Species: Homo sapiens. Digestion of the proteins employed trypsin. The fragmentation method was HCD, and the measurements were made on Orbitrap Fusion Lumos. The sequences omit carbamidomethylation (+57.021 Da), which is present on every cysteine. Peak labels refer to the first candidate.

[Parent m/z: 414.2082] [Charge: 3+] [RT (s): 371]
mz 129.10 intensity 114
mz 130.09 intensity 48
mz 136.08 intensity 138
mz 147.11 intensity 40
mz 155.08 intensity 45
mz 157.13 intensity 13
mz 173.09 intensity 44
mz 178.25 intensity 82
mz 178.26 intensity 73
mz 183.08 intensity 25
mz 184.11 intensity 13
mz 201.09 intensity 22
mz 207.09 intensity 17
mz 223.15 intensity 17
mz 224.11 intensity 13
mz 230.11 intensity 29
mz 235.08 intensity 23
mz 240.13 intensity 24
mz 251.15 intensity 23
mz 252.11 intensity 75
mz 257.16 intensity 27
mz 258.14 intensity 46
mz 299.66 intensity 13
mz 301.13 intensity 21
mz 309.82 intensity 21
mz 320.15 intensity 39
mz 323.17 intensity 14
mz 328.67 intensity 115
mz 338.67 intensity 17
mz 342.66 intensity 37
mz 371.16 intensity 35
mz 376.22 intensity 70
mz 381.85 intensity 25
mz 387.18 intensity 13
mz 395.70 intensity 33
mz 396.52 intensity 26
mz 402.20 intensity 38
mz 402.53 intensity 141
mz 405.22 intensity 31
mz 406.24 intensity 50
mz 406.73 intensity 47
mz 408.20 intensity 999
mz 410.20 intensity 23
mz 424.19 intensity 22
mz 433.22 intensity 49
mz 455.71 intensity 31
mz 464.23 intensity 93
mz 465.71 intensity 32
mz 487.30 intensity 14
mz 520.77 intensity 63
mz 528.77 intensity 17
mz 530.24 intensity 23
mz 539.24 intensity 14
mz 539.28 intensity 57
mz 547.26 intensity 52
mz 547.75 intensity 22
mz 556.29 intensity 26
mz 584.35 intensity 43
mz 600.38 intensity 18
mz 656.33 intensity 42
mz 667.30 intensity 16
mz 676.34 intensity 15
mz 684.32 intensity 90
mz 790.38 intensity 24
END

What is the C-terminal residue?
Lysine (K).

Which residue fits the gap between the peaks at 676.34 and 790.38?
With a residue mass of 114.04, asparagine (N) matches the gap of 114.04.

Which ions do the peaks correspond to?
129.10 -> y1-H2O; 130.09 -> y1-NH3; 136.08 -> Imm-Y; 147.11 -> y1; 173.09 -> a2; 183.08 -> b2-H2O; 201.09 -> b2; 223.15 -> internal LH-CO; 224.11 -> internal HN-CO; 230.11 -> internal TQ; 251.15 -> internal LH; 252.11 -> internal HN; 257.16 -> y2-H2O; 258.14 -> y2-NH3; 301.13 -> internal HY; 309.82 -> y7 3+; 338.67 -> y5 2+; 342.66 -> b6-H2O 2+; 376.22 -> y3; 387.18 -> y6-NH3 2+; 395.70 -> y6 2+; 408.20 -> parent-H2O 3+; 424.19 -> b7-H2O 2+; 433.22 -> b4-H2O; 455.71 -> y7-NH3 2+; 464.23 -> y7 2+; 520.77 -> y8 2+; 530.24 -> internal HYTQ; 539.24 -> b9-NH3 2+; 539.28 -> y4; 547.26 -> b5-H2O; 547.75 -> b9 2+; 556.29 -> y9 2+; 676.34 -> y5; 684.32 -> b6-H2O; 790.38 -> y6

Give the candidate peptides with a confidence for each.
EALHNHYTQK [0.99]